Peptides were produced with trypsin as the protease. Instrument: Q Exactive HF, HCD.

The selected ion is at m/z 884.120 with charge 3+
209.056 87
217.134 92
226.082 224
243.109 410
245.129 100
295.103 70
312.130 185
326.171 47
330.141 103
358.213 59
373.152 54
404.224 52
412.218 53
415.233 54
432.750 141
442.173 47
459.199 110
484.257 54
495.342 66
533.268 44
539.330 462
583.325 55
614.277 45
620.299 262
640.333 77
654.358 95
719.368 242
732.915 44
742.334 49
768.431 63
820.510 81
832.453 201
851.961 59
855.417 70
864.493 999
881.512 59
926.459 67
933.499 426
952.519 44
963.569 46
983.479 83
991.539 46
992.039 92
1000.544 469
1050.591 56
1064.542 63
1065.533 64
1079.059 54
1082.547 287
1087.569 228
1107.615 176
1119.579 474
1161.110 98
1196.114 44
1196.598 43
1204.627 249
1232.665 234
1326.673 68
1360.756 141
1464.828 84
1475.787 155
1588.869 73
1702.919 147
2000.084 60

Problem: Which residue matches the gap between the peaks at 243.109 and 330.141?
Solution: Observed difference: 87.032. Matching residue: serine (S). Residue mass: 87.032.

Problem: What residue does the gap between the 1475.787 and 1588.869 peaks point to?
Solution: A residue mass of 113.084, that of leucine or isoleucine (L/I), matches the observed gap of 113.082.

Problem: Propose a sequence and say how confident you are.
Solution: NQSFC(pam)PTVNLDKLWTLVSEQTR (prob. 90%)

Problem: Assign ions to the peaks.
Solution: y3 = 404.224, y4 = 533.268, y5 = 620.299, y6 = 719.368, y7 = 832.453, y8 = 933.499, y9 = 1119.579, y10 = 1232.665, y11 = 1360.756, y12 = 1475.787, y13 = 1588.869, y14 = 1702.919, y14++ = 851.961, y17 = 2000.084, y17++ = 1000.544, y18++ = 1087.569, y19++ = 1161.110, y20++ = 1204.627, b2 = 243.109, b3 = 330.141, y17-H2O++ = 991.539, y17-NH3++ = 992.039, y18-NH3++ = 1079.059, y20-NH3++ = 1196.114, b2-NH3 = 226.082, b3-H2O = 312.130, b4-H2O = 459.199, internal-C(pam)PT = 373.152, internal-PTVN = 412.218, internal-PTVNLD = 640.333

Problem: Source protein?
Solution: Large ribosomal subunit protein uL15 (RPL27A, P46776), residues 66 to 87.

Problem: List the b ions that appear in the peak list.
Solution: b2 and b3.

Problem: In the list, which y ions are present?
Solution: y3, y4, y5, y6, y7, y8, y9, y10, y11, y12, y13, y14, y17, y18, y19 and y20.